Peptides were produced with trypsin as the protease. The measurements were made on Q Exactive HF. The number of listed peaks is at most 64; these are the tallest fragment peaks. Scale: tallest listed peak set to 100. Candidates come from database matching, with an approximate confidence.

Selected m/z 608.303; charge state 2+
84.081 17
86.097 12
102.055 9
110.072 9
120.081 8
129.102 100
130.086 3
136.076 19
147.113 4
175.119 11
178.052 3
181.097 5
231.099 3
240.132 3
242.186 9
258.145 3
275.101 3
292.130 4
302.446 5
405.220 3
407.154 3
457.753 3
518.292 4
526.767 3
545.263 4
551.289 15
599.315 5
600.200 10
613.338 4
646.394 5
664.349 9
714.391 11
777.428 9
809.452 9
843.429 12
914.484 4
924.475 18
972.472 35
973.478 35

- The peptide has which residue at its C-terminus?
  Arginine, R.

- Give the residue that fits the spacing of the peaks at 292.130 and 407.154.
  Gap: 115.024 | Match: aspartate (D) | Residue mass: 115.027

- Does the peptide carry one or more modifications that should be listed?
  Reportable modification: yes; deamidation on Q8.

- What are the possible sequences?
  YQDYKITQ(deam)R 0.95

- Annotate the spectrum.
  175.119	y(1)
518.292	y(4)
646.394	y(5)
809.452	y(6)
924.475	y(7)
526.767	y(8) 2+
292.130	b(2)
407.154	b(3)
275.101	b(2)-NH3
84.081	Imm-K-NH3
86.097	Imm-L/I
136.076	Imm-Y